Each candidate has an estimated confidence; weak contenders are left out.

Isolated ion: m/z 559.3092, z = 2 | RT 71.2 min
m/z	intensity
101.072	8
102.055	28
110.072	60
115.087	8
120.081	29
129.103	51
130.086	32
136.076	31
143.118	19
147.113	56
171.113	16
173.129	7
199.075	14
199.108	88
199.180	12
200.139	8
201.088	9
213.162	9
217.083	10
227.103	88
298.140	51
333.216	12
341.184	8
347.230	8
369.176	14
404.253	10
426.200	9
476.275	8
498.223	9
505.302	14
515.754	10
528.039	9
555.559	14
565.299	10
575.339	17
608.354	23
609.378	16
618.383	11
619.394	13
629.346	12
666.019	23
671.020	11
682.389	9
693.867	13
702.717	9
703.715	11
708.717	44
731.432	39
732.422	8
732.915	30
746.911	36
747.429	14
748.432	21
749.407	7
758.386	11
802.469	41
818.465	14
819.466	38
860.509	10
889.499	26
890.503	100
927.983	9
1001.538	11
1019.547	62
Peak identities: y1 (147.113) | y3 (347.230) | y4 (476.275) | y5 (575.339) | y7 (731.432) | y8 (802.469) | b2 (217.083) | y1-H2O (129.103) | y1-NH3 (130.086) | b2-H2O (199.075) | b3-H2O (298.140) | b4-H2O (369.176) | b5-H2O (426.200) | a1 (102.055)
Proposed sequence: ESVAGVVESLK 0.99
Mods: none | Formula: C48H84N12O18 | Monoisotopic mass: 1116.6027 Da | Bond coverage: 7 of 10 | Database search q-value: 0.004 | Organism: Mus musculus | Measured neutral mass: 1116.604 Da | Termini: one end was not made by the enzyme | Order not shown by the fragments: E1-S2, G5-V6, S9-L10

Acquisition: Species of origin: Mus musculus. Sample conditions: strain: C57BL/10J; extract: SDS lysate, MED FASP LysC and trypsin digest. Cleavage enzyme: trypsin. Mass spectrometer Q Exactive HF, fragmentation HCD.